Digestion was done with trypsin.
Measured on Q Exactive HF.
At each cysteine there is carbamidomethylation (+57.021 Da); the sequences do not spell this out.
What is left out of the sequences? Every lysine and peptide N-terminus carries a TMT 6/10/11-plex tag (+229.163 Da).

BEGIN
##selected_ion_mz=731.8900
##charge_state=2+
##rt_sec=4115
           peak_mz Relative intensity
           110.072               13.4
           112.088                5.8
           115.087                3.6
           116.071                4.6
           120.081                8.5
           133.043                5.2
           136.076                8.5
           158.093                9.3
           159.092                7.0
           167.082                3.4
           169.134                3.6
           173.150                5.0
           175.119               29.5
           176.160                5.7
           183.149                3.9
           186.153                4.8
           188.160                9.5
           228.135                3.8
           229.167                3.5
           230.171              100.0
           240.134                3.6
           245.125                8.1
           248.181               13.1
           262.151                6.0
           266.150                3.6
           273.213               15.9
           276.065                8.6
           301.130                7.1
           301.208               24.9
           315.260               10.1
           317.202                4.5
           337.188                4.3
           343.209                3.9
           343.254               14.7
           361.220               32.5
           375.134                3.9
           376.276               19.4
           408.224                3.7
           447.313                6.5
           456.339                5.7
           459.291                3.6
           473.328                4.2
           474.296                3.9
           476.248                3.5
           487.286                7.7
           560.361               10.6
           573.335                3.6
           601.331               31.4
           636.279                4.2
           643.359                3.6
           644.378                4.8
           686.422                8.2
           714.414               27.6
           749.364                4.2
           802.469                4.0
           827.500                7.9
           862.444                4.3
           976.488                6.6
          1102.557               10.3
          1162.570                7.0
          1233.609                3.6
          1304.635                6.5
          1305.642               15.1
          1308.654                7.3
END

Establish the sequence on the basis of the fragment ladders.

For the precursor at m/z 731.8900 in charge state 2+, the neutral mass is 1461.765 Da.

Beginning at water plus a proton (19.018), read the y ions from the C-terminus:
y1 175.119: +156.101 = R
y2 262.151: +87.032 = S
y3 361.220: +99.069 = V
y4 476.248: +115.028 = D
y5 636.279: +160.031 = C(+57.02)
y6 749.364: +113.085 = L/I
y7 862.444: +113.080 = L/I
y8 976.488: +114.044 = N
y9 1162.570: +186.082 = W
Spacing between the final y ion and MH+: 300.20 = A with the terminal +229.16

b ladder, read from the N-terminal end, beginning with a proton (1.007):
b1 301.208: +300.201 = A with the terminal +229.16
b2 487.286: +186.078 = W
b3 601.331: +114.045 = N
b4 714.414: +113.083 = L/I
b5 827.500: +113.086 = L/I
b7 1102.557: +275.057 = a gap that could be C(+57.02) + D
From the last b ion to the whole peptide (MH+, less water): 342.21 = a gap of unknown composition

The peptide assignment is AWNLICDVSR, for which the calculated mass is 1461.760 Da. Note that the steps do not separate L from I.

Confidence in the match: 0.99
Fragment ions:
112.088	immonium R-NH3
133.043	immonium C(cam)
158.093	y1-NH3
159.092	immonium W
175.119	y1
228.135	int NL
230.171	whole tag
245.125	y2-NH3
262.151	y2
273.213	a1
276.065	int CD
301.130	int WN
301.208	b1
343.209	y3-H2O
361.220	y3
375.134	int CDV
459.291	a2
476.248	y4
487.286	b2
573.335	a3
601.331	b3
636.279	y5
686.422	a4
714.414	b4
749.364	y6
827.500	b5
862.444	y7
976.488	y8
1102.557	b7
1162.570	y9